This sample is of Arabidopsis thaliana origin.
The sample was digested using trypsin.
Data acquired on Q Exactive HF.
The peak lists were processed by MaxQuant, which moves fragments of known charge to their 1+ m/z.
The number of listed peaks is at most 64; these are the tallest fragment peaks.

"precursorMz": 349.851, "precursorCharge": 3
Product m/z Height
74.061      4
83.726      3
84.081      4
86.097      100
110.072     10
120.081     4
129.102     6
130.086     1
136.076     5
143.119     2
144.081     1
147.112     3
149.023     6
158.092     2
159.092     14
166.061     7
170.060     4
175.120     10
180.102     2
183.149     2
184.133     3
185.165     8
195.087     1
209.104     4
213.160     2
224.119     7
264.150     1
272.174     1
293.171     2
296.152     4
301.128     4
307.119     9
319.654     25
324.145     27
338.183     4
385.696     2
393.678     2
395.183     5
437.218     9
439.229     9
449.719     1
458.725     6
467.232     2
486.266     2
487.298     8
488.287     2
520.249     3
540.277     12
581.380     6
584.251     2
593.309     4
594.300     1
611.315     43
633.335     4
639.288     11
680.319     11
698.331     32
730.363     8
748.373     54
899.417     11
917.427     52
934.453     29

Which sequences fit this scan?
IWHATTYR
Probability correct: 0.99
Not ruled out: none

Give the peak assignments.
74.061 -> imm(T); 86.097 -> imm(L/I); 110.072 -> imm(H); 136.076 -> imm(Y); 158.092 -> y1-NH3; 159.092 -> imm(W); 175.120 -> y1; 209.104 -> HA internal; 272.174 -> a2; 296.152 -> b5-H2O^2+; 324.145 -> WH internal; 338.183 -> y2; 395.183 -> WHA internal; 437.218 -> b7^2+; 439.229 -> y3; 458.725 -> y7-H2O^2+; 540.277 -> y4; 593.309 -> y5-H2O; 611.315 -> y5; 730.363 -> y6-H2O; 748.373 -> y6; 917.427 -> y7-NH3; 934.453 -> y7

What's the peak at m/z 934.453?
m/z 934.453 corresponds to y7, i.e. the last 7 residues (WHATTYR), charge 1+.

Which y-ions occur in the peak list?
y1, y2, y3, y4, y5, y6 and y7.

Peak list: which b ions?
b7.

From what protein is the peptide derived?
Coatomer subunit beta'-1 (At1g79990, Q9CAA0), residues 255 to 262; the same sequence is also encoded elsewhere (other genes: 10).